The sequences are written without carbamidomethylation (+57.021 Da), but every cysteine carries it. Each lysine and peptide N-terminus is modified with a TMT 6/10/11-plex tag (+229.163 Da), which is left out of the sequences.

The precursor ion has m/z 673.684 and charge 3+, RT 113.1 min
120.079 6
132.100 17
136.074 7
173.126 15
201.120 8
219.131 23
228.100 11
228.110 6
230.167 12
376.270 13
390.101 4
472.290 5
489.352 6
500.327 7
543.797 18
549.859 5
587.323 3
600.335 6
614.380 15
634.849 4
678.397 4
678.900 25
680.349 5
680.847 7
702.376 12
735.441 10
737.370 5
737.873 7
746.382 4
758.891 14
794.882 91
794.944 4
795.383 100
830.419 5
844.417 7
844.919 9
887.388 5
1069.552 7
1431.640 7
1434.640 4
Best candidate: IETELRDICNDVLSL
ID confidence: very high
Organism: Mus musculus; Observed mass: 2018.030 Da; Cleavage: one end was not made by the enzyme; Order not fixed by the main ion series: I1-E2, T3-E4, L5-D7
Explained peaks: 132.10 y1; 219.13 y2; 472.29 b2; 702.38 b4; 543.80 b7^2; 600.34 b8^2; 680.35 b9^2; 737.37 b10^2; 794.88 b11^2; 844.42 b12^2; 201.12 y2-18; 1069.55 b7-17; 390.10 int. CND; 230.17 tag ion; 680.85 b9^2+i; 737.87 b10^2+i; 795.38 b11^2+i; 844.92 b12^2+i

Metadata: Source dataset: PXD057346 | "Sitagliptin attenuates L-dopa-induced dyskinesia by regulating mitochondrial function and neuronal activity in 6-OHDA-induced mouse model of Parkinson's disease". Source species: Mus musculus. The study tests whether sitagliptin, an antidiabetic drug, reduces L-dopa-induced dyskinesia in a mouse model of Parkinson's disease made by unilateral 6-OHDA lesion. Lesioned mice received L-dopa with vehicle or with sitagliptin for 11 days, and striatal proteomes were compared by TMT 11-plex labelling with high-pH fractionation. Experimental condition: run type: fraction series; material: striatum; mixed conditions: vehicle + L-dopa and sitagliptin + L-dopa; fraction: fraction 09. Digest: trypsin. The peptide ions were fragmented by HCD; the mass spectrometer was Orbitrap Exploris 240.